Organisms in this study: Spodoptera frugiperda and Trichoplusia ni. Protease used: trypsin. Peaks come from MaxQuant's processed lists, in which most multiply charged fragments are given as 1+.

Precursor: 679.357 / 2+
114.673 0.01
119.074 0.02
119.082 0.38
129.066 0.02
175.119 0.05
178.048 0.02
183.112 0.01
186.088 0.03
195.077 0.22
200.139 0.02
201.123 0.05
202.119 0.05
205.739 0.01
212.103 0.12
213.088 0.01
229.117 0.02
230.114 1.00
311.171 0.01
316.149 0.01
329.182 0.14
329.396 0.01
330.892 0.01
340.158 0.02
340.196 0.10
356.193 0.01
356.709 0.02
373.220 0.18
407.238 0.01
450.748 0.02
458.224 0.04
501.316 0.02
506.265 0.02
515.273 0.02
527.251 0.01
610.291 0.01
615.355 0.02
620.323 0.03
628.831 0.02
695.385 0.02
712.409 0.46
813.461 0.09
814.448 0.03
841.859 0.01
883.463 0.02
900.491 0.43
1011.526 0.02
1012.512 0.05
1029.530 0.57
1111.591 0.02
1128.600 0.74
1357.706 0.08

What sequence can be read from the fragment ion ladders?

Precursor record: m/z 679.357 | charge 2+ | neutral mass 1356.699 Da.

The y series goes from the C-terminus, and its starting value is water plus a proton (19.018):
y1 175.119: +156.101 = R
y3 373.220: +198.101 = possibly P + T
y4 501.316: +128.096 = K
y5 615.355: +114.039 = N
y6 712.409: +97.054 = P
y7 813.461: +101.052 = T
y8 900.491: +87.030 = S
y9 1029.530: +129.039 = E
y10 1128.600: +99.070 = V
From the final y ion to the full peptide (MH+): 229.11 = possibly Q + T

b-ion ladder, read starting at the N-terminus, from a single proton (1.007):
b2 230.114: +229.107 = possibly Q + T
b3 329.182: +99.068 = V
b4 458.224: +129.042 = E

That gives [229.107 Da]VESTPNK[198.101 Da]R; these steps do not settle the rest.

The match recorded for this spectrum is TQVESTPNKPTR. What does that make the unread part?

229.107 = TQ (calculated 229.106)
198.101 = PT (calculated 198.100)
The peptide's calculated mass is 1356.700 Da.

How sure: 0.99
Fragment assignments:
y1 175.119
internal-VE-CO 201.123
a2 202.119
b2-H2O 212.103
b2-NH3 213.088
internal-VE 229.117
b2 230.114
b3-H2O 311.171
internal-VES 316.149
b3 329.182
internal-PNK 340.196
y3-NH3 356.193
y6^2 356.709
y3 373.220
y8^2 450.748
b4 458.224
y4 501.316
y9-H2O^2 506.265
y9^2 515.273
b5-H2O 527.251
y5 615.355
y11-NH3^2 620.323
y11^2 628.831
y6-NH3 695.385
y6 712.409
y7 813.461
y8-NH3 883.463
y8 900.491
y9-H2O 1011.526
y9-NH3 1012.512
y9 1029.530
y10 1128.600
prec 1357.706